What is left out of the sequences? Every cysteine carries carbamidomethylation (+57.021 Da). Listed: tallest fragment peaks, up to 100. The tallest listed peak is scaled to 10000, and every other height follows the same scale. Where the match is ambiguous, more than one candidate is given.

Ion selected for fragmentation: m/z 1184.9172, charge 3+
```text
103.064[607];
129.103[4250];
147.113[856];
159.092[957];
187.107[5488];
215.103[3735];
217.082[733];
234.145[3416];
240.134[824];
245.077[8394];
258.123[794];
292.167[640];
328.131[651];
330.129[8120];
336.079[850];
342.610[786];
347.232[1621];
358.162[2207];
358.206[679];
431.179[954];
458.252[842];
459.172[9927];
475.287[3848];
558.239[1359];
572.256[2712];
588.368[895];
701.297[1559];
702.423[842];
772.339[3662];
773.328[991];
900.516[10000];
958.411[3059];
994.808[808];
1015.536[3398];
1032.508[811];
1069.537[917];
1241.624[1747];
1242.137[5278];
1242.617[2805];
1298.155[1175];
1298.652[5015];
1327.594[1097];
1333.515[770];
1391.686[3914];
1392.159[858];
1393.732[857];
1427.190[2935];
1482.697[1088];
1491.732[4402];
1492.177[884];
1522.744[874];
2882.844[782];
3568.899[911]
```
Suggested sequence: DVDEIEAWISEKLQTASDESYKDPTNIQLSK
Assignment confidence: firm, 99%
PTMs: none
Calculated mass: 3551.7155 Da
Precursor error: +4.0 ppm
Share of listed intensity explained: 68%
Cleavages seen: 18 of 30
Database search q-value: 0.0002
From protein: Isoform 2 of Spectrin alpha chain, non-erythrocytic 1 (SPTAN1, Q13813-2)
Protein positions: 1559-1589
Observed mass: 3551.730 Da
Residues whose order the peaks leave open: D1-V2, S10-K12, L13-E19, S20-K22, P24-T25
Ion assignments: 147.11 y1, 234.15 y2, 347.23 y3, 475.29 y4, 588.37 y5, 702.42 y6, 900.52 y8, 1015.54 y9, 1393.73 y12, 1069.54 y19++, 1241.62 y22++, 1298.16 y23++, 215.10 b2, 330.13 b3, 459.17 b4, 572.26 b5, 701.30 b6, 772.34 b7, 958.41 b8, 129.10 y1-H2O, 187.11 a2, 431.18 a4, 217.08 SE internal, 245.08 DE internal, 258.12 AW internal, 292.17 YK internal, 358.16 DEI internal, 159.09 imm(W)

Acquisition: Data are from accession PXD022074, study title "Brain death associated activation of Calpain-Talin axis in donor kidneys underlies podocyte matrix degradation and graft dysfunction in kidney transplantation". The sample was sourced from Homo sapiens. The sample: run type: fraction series; material: kidney cortex biopsy, pooled; fraction: gel slice 04. Enzymatic digestion was performed using trypsin. Acquisition instrument: Q Exactive HF.